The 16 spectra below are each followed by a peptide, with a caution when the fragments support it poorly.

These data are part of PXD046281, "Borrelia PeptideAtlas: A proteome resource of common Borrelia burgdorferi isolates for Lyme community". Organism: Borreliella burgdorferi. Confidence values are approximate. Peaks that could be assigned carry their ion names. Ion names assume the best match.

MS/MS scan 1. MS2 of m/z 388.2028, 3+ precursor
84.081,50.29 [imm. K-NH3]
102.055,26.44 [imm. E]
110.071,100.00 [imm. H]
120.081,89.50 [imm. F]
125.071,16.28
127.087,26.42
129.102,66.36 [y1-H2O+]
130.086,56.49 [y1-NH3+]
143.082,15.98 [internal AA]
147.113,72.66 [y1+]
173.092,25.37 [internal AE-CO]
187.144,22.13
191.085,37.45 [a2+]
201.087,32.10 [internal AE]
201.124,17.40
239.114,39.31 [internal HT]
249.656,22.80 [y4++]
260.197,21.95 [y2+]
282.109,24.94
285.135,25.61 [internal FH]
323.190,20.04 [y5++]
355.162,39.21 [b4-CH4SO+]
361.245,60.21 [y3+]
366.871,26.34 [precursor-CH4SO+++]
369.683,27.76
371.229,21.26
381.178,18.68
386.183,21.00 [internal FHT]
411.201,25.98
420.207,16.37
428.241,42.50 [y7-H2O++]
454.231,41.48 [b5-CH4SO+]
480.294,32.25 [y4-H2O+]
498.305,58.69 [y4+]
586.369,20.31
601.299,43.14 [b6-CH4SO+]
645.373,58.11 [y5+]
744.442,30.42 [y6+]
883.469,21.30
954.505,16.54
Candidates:
- M[Oxidation]AAEVFHTLK | very high

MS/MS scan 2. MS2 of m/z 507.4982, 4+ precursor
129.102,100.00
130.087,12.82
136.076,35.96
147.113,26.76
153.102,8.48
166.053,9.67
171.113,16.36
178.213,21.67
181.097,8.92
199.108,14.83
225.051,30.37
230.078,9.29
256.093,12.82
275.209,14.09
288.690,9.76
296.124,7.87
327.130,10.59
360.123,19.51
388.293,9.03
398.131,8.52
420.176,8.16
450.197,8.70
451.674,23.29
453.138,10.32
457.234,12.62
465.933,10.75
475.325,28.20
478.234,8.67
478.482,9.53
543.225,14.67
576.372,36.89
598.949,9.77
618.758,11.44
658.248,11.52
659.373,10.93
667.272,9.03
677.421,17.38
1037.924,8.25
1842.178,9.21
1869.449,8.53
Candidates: none found

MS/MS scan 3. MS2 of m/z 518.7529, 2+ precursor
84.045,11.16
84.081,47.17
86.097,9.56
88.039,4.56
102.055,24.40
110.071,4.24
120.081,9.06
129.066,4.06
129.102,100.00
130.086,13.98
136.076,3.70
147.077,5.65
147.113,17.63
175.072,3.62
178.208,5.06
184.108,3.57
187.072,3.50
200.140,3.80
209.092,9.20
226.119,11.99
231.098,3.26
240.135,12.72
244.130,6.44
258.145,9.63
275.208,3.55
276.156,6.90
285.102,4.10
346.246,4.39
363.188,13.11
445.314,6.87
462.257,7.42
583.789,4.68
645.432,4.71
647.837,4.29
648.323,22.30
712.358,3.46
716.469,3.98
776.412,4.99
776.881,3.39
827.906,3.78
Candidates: not identified

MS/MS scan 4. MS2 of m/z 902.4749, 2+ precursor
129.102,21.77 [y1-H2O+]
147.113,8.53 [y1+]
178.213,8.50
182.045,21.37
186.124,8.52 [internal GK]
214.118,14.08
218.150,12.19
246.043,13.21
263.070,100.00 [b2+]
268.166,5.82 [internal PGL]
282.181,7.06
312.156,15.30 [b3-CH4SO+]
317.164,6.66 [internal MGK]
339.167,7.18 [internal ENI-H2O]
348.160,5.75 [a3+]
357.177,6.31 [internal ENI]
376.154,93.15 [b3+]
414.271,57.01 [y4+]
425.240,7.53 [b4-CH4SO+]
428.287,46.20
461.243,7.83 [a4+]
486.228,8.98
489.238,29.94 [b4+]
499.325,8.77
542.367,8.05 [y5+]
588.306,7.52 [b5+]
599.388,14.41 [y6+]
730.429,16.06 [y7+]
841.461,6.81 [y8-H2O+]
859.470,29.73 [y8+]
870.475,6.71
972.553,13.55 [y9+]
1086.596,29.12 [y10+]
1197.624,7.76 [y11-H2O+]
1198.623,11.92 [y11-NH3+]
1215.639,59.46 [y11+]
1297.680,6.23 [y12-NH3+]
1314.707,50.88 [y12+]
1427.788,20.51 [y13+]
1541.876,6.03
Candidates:
- DM[Oxidation]LLVENIEMGKPGLK picked at isotope +1 | very high

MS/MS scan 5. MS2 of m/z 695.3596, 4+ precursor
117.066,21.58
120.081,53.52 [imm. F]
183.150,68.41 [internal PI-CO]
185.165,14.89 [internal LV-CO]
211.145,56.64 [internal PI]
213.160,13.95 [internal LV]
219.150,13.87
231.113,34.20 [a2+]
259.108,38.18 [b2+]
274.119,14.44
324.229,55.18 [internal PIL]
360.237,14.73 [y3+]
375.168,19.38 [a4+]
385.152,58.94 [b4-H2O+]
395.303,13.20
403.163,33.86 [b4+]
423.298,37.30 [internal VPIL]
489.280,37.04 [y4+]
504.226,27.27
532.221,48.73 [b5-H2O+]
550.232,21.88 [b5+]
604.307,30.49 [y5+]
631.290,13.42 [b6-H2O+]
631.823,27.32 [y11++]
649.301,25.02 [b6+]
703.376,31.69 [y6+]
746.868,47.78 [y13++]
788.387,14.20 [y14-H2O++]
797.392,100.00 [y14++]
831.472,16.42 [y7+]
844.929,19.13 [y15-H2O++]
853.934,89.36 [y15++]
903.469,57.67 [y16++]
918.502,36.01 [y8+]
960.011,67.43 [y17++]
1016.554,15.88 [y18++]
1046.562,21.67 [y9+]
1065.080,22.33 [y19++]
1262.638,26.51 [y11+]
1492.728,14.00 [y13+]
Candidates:
- [Glu->pyro-Glu]-EFGSFVPILVLTTESEQSKVDEGRK picked at isotope +1 | high

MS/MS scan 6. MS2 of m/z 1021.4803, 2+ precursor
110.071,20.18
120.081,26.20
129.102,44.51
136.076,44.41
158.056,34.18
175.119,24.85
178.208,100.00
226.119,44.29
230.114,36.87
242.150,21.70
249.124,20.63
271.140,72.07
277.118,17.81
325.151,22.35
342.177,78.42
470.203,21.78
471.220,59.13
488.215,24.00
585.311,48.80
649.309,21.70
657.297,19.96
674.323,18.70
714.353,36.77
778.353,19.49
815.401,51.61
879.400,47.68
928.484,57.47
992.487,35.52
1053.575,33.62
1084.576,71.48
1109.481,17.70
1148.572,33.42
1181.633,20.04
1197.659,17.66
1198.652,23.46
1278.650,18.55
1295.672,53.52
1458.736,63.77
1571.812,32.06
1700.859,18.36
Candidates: unidentified

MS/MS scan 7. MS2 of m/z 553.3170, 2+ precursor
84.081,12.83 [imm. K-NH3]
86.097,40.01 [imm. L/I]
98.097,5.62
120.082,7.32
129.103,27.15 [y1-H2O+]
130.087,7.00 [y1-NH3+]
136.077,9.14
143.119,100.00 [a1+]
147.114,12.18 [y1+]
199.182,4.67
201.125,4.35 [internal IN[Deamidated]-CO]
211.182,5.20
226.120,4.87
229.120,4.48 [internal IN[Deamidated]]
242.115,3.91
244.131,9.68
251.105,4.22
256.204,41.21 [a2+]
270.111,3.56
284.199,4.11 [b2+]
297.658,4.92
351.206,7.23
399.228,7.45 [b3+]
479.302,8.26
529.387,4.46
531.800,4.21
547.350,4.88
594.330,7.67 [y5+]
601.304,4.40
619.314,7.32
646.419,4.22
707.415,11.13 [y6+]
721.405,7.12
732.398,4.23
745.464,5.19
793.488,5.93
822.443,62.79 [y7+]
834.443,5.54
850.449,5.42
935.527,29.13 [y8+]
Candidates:
- [Acetyl]-KIN[Deamidated]LMKSTK | very high

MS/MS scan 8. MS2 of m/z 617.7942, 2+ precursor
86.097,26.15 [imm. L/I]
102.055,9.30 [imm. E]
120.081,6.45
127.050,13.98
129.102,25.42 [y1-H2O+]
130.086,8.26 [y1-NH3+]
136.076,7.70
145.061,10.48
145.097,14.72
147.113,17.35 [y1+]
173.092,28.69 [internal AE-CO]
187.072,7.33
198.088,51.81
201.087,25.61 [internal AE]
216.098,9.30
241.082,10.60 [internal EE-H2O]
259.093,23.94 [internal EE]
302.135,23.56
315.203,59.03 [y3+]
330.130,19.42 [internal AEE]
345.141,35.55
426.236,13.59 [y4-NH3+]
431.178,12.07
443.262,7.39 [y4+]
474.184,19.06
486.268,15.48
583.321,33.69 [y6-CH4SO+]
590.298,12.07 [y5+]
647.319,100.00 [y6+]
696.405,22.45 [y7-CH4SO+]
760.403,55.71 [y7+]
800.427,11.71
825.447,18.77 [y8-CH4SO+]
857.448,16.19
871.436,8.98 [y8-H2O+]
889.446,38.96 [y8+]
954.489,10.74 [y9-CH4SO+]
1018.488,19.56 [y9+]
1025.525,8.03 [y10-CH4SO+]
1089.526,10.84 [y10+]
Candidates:
- [Acetyl]-TAEELGM[Oxidation]QPAK picked at isotope +2 | high

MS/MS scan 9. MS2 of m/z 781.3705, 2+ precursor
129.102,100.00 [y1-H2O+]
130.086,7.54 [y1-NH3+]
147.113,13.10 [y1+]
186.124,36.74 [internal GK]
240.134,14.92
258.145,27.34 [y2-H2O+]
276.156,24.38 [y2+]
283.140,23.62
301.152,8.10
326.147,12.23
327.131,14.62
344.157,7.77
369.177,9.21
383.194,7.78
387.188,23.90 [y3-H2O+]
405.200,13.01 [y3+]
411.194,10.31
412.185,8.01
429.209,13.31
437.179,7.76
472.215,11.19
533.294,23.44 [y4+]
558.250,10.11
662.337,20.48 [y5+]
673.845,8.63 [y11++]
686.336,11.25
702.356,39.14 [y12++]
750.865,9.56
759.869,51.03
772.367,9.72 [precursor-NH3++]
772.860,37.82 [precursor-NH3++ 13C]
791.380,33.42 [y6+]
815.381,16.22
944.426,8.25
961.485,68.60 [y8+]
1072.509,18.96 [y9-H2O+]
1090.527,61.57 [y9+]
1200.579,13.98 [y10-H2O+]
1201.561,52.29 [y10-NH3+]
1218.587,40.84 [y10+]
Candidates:
- [Acetyl]-DGKQEGIEEKEEK picked at isotope +1 | high

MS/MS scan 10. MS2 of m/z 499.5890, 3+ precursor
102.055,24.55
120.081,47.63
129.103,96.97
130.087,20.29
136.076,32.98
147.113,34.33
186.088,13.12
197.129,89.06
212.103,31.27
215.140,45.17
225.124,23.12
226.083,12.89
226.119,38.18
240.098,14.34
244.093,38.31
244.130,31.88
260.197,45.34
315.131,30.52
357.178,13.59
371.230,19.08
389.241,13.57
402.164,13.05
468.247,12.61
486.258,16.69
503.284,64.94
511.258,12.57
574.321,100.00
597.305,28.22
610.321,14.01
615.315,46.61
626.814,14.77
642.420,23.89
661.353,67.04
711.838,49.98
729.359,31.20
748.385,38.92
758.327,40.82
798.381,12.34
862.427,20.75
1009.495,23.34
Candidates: no confident match

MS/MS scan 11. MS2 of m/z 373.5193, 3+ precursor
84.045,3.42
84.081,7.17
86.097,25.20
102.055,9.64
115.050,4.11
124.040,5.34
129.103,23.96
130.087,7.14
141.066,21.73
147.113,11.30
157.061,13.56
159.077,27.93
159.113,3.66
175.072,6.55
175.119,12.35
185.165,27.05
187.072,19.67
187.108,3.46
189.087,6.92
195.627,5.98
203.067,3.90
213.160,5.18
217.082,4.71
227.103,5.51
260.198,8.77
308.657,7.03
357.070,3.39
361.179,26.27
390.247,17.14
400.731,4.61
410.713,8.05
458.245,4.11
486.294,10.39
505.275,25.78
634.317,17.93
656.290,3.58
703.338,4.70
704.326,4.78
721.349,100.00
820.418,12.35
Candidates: not identified

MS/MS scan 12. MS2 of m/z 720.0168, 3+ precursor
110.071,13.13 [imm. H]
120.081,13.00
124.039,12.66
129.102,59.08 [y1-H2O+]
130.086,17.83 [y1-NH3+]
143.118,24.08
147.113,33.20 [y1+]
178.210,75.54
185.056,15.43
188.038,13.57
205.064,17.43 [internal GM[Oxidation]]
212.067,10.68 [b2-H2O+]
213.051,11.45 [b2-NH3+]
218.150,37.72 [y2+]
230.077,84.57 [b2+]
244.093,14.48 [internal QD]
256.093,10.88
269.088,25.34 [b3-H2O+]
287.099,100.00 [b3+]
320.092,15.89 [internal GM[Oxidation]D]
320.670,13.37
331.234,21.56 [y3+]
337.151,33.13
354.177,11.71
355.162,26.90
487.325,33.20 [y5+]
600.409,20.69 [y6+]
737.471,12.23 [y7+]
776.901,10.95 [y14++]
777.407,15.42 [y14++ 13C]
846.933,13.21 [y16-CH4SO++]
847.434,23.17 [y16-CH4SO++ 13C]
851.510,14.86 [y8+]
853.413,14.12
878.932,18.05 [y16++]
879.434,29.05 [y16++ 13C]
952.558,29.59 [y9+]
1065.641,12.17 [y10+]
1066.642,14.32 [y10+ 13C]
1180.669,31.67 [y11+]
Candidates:
- DNGIGM[Oxidation]DEQDLTNHLGVIAK picked at isotope +2 | very high

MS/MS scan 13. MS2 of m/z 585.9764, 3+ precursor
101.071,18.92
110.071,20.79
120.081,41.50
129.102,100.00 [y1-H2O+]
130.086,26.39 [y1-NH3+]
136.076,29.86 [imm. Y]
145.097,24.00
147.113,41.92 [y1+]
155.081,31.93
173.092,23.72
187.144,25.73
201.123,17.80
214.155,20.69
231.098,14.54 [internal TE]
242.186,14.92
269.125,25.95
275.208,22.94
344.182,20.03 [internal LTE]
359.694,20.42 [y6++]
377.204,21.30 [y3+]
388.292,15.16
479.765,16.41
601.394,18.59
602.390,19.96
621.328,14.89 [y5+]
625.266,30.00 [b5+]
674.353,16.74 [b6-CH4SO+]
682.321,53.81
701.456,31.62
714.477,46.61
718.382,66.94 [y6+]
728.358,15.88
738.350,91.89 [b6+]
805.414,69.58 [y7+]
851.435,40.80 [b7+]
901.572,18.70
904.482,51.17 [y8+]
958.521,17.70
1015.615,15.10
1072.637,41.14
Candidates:
- M[Oxidation]KAYDIIVSPMLTEK picked at isotope +1 | very high

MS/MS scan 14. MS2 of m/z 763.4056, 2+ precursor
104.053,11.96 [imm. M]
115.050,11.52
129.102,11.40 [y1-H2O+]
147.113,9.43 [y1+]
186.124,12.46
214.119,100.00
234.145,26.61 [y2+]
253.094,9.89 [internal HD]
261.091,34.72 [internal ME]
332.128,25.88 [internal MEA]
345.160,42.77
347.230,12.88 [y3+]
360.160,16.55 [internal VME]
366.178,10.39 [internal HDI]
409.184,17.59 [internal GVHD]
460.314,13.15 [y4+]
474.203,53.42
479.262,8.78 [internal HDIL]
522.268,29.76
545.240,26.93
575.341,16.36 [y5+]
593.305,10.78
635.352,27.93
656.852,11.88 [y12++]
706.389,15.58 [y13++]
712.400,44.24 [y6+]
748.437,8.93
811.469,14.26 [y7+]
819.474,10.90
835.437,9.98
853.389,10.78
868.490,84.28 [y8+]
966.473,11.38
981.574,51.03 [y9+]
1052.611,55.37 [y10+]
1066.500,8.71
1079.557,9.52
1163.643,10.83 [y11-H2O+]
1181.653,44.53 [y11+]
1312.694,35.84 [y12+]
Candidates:
- [Acetyl]-AVMEALGVHDILSK picked at isotope +1 | very high

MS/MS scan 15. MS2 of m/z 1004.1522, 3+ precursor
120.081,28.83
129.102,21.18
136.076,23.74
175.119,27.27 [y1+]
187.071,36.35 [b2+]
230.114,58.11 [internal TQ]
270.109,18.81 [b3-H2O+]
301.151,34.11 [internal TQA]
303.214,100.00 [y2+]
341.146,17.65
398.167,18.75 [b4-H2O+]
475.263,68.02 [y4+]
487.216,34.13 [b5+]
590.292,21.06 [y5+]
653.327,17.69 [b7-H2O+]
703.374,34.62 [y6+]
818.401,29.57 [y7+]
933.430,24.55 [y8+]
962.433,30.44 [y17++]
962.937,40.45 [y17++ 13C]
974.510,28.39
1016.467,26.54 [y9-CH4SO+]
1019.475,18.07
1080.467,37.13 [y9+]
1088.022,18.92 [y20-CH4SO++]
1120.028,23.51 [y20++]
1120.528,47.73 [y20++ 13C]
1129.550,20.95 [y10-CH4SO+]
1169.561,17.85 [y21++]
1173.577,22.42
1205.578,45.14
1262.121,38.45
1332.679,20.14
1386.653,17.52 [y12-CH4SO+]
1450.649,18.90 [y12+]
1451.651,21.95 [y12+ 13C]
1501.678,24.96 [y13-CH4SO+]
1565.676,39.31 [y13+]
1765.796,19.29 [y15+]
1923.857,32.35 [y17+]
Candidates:
- GETQALAVTTLGTSIDEQIM[Oxidation]DDIDGDKR picked at isotope +2 | very high

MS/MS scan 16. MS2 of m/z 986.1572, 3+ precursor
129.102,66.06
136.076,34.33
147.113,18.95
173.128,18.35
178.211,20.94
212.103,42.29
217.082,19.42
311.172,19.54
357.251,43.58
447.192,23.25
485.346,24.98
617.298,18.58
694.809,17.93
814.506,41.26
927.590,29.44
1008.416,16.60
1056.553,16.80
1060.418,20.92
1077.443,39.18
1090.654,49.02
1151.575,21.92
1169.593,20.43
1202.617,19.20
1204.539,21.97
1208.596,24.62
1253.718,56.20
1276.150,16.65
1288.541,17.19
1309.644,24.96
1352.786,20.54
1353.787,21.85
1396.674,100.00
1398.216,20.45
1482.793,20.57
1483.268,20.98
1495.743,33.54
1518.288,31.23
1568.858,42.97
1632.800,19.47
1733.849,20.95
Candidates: unidentified